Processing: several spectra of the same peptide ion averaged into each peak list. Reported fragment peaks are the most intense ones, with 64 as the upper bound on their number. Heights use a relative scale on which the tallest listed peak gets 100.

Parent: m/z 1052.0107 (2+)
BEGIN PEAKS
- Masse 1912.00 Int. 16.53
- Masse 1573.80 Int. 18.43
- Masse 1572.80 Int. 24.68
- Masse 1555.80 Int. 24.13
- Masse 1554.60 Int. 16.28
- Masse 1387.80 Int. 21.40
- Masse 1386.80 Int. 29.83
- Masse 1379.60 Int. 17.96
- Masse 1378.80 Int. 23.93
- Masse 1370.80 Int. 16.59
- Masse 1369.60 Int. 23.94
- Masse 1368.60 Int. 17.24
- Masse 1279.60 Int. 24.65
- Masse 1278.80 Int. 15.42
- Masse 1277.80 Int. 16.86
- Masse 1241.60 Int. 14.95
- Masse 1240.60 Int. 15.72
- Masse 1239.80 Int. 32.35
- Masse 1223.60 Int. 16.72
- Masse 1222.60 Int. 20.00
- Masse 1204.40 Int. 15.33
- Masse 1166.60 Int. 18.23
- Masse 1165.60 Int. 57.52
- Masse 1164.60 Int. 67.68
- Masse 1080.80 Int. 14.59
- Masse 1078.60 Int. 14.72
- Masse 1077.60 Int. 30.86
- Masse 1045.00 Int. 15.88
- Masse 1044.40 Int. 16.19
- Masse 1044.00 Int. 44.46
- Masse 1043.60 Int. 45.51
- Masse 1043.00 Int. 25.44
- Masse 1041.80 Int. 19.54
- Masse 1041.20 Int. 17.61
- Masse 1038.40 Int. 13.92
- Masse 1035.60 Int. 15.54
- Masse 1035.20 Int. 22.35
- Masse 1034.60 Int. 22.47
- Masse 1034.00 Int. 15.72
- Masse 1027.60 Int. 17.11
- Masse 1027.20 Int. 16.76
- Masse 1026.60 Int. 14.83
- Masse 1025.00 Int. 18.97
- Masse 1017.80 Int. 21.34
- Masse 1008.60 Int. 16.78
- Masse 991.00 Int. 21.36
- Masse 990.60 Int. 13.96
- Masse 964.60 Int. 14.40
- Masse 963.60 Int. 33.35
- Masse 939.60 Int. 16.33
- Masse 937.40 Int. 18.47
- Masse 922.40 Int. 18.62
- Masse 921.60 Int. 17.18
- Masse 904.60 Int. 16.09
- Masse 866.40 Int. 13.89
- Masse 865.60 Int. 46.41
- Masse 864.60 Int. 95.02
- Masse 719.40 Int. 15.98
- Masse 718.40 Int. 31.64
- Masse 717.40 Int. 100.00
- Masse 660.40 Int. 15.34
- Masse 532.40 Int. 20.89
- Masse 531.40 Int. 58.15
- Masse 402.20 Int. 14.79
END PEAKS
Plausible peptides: {"AASGFYQTLSNVFGEENIR": "99%"}
PTMs: none; Monoisotopic mass: 2102.0069 Da; Matched intensity: 60%; Cleavages seen: 10 of 18; Residues the ladder does not order: A1-Q7, N17-R19
Peak annotations: 402.20 y3, 531.40 y4, 532.40 y4 isotope, 660.40 y5, 717.40 y6, 718.40 y6 isotope, 864.60 y7, 865.60 y7 isotope, 921.60 b9-H2O, 939.60 b9, 963.60 y8, 964.60 y8 isotope, 1008.60 b10-H2O, 1026.60 b10, 1043.00 parent-H2O^2, 1077.60 y9, 1078.60 y9 isotope, 1164.60 y10, 1165.60 y10 isotope, 1222.60 b12-NH3, 1223.60 b12-NH3 isotope, 1239.80 b12, 1277.80 y11, 1278.80 y11 isotope, 1378.80 y12, 1386.80 b13, 1387.80 b13 isotope, 1555.80 b15-NH3, 1572.80 b15, 1573.80 b15 isotope, 1912.00 b18-NH3

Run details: Species: Danio rerio. Note that fragmentation was by CID. Fragment tolerance: 0.5 m/z.